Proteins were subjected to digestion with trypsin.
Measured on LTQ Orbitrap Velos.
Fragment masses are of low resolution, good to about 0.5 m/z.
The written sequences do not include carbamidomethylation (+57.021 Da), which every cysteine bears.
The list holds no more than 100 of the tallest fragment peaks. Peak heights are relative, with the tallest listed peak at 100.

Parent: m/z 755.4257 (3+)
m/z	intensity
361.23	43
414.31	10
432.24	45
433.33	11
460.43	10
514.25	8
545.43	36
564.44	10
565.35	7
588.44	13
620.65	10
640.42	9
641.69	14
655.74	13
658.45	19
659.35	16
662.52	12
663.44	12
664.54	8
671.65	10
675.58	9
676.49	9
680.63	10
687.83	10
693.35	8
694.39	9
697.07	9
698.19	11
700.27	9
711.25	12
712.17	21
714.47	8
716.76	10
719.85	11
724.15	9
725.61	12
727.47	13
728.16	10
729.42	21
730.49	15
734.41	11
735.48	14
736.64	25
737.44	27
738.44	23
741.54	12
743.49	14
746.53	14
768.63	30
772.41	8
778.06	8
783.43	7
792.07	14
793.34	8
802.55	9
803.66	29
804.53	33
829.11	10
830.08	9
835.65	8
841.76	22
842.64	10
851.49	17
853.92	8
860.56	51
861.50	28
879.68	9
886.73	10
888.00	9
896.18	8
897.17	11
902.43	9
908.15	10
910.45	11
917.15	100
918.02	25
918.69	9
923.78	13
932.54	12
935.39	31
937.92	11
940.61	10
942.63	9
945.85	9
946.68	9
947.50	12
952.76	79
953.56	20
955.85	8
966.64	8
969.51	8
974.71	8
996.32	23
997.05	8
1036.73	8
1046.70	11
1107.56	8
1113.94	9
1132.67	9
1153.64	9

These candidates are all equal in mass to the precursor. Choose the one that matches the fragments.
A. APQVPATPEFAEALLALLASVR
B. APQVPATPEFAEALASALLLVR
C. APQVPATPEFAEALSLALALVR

Result: A, APQVPATPEFAEALLALLASVR. For the b and y ions, the match counts are 12 for A, 7 for B and 7 for C.

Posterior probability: 99%
Fragment ions:
y3: 361.23
y4: 432.24
y4 13C: 433.33
y5: 545.43
y6-H2O: 640.42
y6: 658.45
y7: 729.42
b15++: 768.63
b17++: 860.56
y17++: 886.73
b18++: 917.15
y18++: 935.39
b19++: 952.76